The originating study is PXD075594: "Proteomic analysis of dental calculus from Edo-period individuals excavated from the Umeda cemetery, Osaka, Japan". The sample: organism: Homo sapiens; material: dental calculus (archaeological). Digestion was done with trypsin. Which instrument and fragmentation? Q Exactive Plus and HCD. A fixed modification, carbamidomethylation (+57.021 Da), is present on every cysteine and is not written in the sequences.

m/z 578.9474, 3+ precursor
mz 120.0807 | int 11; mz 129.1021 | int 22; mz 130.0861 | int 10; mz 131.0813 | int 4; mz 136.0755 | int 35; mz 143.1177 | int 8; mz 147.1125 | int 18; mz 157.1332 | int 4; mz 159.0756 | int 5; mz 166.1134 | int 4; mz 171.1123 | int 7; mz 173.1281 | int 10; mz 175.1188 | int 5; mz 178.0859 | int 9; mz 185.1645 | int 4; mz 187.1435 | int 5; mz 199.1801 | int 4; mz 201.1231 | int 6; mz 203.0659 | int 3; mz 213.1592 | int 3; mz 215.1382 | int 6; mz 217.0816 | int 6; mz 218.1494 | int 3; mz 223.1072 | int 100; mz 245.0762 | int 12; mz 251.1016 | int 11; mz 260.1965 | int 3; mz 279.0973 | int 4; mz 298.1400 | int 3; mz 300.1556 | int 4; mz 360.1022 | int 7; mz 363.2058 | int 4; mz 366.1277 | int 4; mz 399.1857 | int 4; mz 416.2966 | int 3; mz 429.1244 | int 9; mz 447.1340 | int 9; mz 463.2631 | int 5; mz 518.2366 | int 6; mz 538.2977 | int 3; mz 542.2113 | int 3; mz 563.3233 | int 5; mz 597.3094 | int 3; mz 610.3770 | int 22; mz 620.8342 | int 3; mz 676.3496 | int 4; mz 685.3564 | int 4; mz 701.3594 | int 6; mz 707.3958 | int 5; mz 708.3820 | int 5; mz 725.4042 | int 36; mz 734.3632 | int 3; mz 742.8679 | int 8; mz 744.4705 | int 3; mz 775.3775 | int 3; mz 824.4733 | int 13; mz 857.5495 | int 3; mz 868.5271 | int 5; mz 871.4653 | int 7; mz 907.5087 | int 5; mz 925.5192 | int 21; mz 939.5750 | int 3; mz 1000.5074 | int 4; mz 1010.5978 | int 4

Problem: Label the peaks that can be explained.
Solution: 129.1021: y1-H2O, 130.0861: y1-NH3, 136.0755: immonium Y, 147.1125: y1, 173.1281: internal SI-CO, 187.1435: internal IT-CO, 201.1231: internal SI, 203.0659: internal DS, 215.1382: internal IT, 217.0816: internal DE-CO, 223.1072: a2, 245.0762: internal DE, 251.1016: b2, 260.1965: y2, 279.0973: internal YD, 360.1022: internal DED, 363.2058: y6^2+, 366.1277: b3, 416.2966: y3, 447.1340: internal DEDS, 463.2631: y8^2+, 563.3233: y10^2+, 610.3770: y5, 620.8342: y11^2+, 676.3496: y12-H2O^2+, 685.3564: y12^2+, 707.3958: y6-H2O, 708.3820: y6-NH3, 725.4042: y6, 742.8679: y13^2+, 824.4733: y7, 907.5087: y8-H2O, 925.5192: y8

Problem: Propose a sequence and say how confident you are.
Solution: SYDEDSITVDGHRIK - almost certain